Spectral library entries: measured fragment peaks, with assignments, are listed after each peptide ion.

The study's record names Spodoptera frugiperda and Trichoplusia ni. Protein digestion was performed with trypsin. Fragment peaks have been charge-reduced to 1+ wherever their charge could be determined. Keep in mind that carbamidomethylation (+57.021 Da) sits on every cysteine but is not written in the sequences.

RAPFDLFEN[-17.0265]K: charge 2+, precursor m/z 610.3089
120.0809 5 immonium F
129.1023 1 y1-H2O
136.0759 1
141.1023 8
147.1124 1 y1
149.0450 5
167.0549 1
169.0973 6
178.2403 1
221.0844 11
226.1186 1 y2-H2O
239.0947 12
244.1293 6 y2
248.1600 4
272.1752 2
281.0524 4
283.1408 3
285.0104 8
299.0617 14
338.2063 1
344.9777 2
355.0698 100
355.1608 6 y3-H2O
366.1777 1
371.1037 2
373.0825 2
373.1715 8 y3
384.1873 1
400.2301 3
400.9847 3
415.0366 8
418.9936 4
479.2578 1
489.0544 4
513.3134 1
520.2469 4 y4
561.3638 1
567.3202 1
570.2699 2 b5-NH3
587.2938 20 b5
594.3298 1
601.8021 4 parent-NH3^2+
602.3127 2
633.3295 5 y5
683.4157 4
700.3804 11 b6
724.4278 5
811.4741 1
819.4531 5 a7
837.5084 3
847.4473 8 b7
868.4973 1
938.5587 3
939.5274 3
948.4926 2 a8
976.4923 4 b8
992.4667 3 y8
1034.5780 1
1052.6041 7
1063.5134 1 y9
1123.6305 5
1219.6118 80 parent
Confidence: highly likely, 90%

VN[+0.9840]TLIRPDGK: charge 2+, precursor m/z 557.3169
125.2374 2
129.1024 36 y1-H2O
136.0757 2
147.1134 5 y1
153.1248 2
169.0971 5
175.1194 11
178.2346 16
186.6115 2
187.1076 16 a2
187.1449 3 internal TL-CO
197.1634 4
204.1341 31 y2
215.1030 20 b2
215.1386 4 internal TL
217.0823 3 internal N[+0.9840]T
227.1757 4 internal LI
298.1405 6 b3-H2O
316.1509 13 b3
317.5064 3
383.2299 4
416.2151 11 y4
540.3008 4
548.3151 12 parent-H2O^2+
548.8103 13 parent-NH3^2+
572.3132 23 y5
599.7433 3
667.2680 4
685.4012 47 y6
696.4047 14
698.4164 6 b6
708.6147 4
758.4218 6
798.4837 36 y7
855.4310 3
872.4609 74
899.5315 100 y8
910.5031 31 b8
967.5130 3 b9
985.5403 47
996.5333 14
1014.5608 77 y9
Confidence: almost certain, 99%